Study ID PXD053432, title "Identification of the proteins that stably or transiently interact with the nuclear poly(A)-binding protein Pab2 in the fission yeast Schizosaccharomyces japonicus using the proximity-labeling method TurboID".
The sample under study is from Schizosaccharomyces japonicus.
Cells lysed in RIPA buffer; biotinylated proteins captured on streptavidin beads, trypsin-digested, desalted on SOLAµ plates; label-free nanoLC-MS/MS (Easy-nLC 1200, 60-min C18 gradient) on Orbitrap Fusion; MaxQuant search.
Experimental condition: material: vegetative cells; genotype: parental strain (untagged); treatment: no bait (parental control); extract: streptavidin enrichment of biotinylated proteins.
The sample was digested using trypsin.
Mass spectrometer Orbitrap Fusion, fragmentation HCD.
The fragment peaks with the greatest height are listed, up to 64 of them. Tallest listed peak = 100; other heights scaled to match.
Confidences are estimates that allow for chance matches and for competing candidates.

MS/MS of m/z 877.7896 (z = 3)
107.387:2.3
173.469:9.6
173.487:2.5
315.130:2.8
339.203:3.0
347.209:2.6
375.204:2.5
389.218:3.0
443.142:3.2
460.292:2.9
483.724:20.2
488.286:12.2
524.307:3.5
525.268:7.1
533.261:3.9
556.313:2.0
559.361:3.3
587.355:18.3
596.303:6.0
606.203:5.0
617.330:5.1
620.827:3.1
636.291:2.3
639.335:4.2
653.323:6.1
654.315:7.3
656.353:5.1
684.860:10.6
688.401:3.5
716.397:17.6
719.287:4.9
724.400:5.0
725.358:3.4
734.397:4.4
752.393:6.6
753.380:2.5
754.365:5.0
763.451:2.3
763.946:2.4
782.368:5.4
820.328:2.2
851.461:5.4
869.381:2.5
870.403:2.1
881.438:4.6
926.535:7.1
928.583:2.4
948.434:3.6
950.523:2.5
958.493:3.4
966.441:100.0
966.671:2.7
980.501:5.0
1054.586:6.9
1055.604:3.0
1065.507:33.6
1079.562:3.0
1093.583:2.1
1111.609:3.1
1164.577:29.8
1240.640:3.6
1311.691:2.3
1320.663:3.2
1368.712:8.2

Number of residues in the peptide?
Its length is 25 residues.

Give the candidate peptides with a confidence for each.
VAGFLVEPIQGEAGVVVPDDDYLTK
Est. probability: 0.99

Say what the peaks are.
315.130 is QGE internal; 339.203 is PIQ internal; 347.209 is a4+; 375.204 is b4+; 389.218 is AGFL internal; 443.142 is PDDD internal; 460.292 is a5+; 483.724 is y8++; 488.286 is b5+; 524.307 is y4+; 525.268 is PIQGE internal; 533.261 is y9++; 559.361 is a6+; 587.355 is b6+; 596.303 is PIQGEA internal; 606.203 is PDDDY internal; 639.335 is y5+; 688.401 is a7+; 716.397 is b7+; 719.287 is PDDDYL internal; 754.365 is y6+; 869.381 is y7+; 926.535 is b9+; 948.434 is y8-H2O+; 958.493 is y18++; 966.441 is y8+; 1054.586 is b10+; 1065.507 is y9+; 1111.609 is b11+; 1164.577 is y10+; 1311.691 is b13+; 1320.663 is y12+; 1368.712 is b14+